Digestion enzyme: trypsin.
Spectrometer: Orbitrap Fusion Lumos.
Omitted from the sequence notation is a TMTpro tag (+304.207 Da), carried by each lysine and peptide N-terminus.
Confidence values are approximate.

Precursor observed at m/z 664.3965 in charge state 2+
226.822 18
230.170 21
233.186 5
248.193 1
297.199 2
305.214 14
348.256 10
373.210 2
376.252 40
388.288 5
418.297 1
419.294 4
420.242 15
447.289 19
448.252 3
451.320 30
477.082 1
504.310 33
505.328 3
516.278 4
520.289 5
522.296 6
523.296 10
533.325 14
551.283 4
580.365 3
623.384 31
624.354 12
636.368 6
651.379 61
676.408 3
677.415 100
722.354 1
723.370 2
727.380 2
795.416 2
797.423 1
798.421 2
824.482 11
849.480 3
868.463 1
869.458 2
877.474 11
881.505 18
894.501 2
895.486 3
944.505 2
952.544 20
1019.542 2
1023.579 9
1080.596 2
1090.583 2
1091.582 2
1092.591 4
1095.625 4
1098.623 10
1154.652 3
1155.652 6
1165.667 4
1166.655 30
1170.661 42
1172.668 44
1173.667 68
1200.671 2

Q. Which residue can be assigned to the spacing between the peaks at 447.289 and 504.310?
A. gap=57.021; residue=glycine (G); residue mass=57.021

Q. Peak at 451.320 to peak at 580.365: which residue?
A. The spacing comes out at 129.045. That corresponds to glutamate (E), residue mass 129.043.

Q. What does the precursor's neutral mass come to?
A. Neutral mass = 2 × (m/z − 1.00728) = 1326.778 Da.

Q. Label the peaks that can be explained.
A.
* 305.214 = tag ion
* 348.256 = a1
* 376.252 = b1
* 419.294 = a2
* 447.289 = b2
* 451.320 = y1
* 504.310 = b3
* 580.365 = y2
* 623.384 = a4
* 651.379 = b4
* 677.415 = y3
* 824.482 = y4
* 849.480 = a6
* 877.474 = b6
* 881.505 = y5
* 952.544 = y6

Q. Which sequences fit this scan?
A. AAGFPEK
Certainty: firm

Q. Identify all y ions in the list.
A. y1, y2, y3, y4, y5 and y6.

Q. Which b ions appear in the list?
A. b1, b2, b3, b4 and b6.